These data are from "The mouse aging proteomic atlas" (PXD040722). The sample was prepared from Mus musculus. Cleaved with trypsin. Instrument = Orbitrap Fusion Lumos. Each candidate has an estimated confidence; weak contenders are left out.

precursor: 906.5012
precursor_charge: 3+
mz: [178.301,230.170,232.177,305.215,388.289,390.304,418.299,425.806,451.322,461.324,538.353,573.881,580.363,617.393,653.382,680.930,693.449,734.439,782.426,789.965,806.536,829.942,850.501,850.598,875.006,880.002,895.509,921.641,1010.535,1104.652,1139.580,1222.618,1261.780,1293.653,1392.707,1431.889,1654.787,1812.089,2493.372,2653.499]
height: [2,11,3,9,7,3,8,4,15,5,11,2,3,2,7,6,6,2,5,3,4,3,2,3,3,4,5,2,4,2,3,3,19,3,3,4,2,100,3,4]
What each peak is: 538.353 y2 +K[TMTpro]S, 653.382 y3 +D, 782.426 y4 +E, 895.509 y5 +L, 1010.535 y6 +D, 1139.580 y7 +E, 418.299 b1 +[TMTpro]-I, 850.598 b2 +K[TMTpro], 425.806 b2^2, 921.641 b3 +A, 461.324 b3^2, 573.881 b5^2 +PQ, 1261.780 b6 +D, 680.930 b7^2 +V, 1431.889 b8 +A, 789.965 b9^2 +M[Oxidation], 1222.618 y8-CH4SO, 1293.653 y9-CH4SO, 390.304 a1, 305.215 intact tag
Candidate sequences:
#1 [TMTpro]-IK[TMTpro]APQDVAM[Oxidation]EDLEDK[TMTpro]S: very strong, 99%
Modifications: a TMTpro tag on the N-terminus, a TMTpro tag on K2, oxidation on M9 and a TMTpro tag on K15; Molecular formula: C99[13C]21H200N22[15N]6O39S; Calculated mass: 2716.4775 Da; Mass error: +1.6 ppm; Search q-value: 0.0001; From protein: Uncharacterized protein C11orf98 homolog (Q9D937); Protein positions: 108-123; Taxon: Mus musculus; Observed mass: 2716.482 Da; Order not fixed by the main ion series: P4-Q5, K15-S16